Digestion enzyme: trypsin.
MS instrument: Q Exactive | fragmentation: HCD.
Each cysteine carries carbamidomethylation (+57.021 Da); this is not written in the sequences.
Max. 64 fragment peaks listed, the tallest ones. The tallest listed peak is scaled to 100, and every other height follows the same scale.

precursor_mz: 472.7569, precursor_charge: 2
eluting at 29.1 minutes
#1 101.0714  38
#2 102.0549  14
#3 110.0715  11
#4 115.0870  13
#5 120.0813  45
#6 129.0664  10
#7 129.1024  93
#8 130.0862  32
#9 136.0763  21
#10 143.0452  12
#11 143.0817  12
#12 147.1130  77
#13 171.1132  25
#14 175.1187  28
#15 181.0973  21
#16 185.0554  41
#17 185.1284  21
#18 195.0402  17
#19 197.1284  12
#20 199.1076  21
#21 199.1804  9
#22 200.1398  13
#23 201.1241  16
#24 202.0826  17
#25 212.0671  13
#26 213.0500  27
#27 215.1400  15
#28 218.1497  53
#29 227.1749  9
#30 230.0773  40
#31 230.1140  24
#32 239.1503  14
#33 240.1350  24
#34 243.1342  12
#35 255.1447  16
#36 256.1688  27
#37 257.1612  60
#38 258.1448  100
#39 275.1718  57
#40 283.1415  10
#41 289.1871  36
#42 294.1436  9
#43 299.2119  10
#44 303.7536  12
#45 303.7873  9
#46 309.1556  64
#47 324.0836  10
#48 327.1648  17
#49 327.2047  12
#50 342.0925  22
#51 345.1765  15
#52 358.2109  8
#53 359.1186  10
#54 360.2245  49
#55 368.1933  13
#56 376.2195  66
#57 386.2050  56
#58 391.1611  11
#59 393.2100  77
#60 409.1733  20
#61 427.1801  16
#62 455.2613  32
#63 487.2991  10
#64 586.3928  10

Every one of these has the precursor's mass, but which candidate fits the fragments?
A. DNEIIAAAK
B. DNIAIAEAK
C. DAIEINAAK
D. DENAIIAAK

It is A, DNEIIAAAK.

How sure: confident, 99%
Interpreted peaks:
102.0549	imm. E
129.1024	y1-H2O
130.0862	y1-NH3
147.1130	y1
200.1398	y2-H2O
201.1241	y2-NH3
202.0826	a2
212.0671	b2-H2O
213.0500	b2-NH3
218.1497	y2
230.0773	b2
289.1871	y3
327.2047	internal IAAA
342.0925	b3-NH3
359.1186	b3
360.2245	y4
586.3928	y6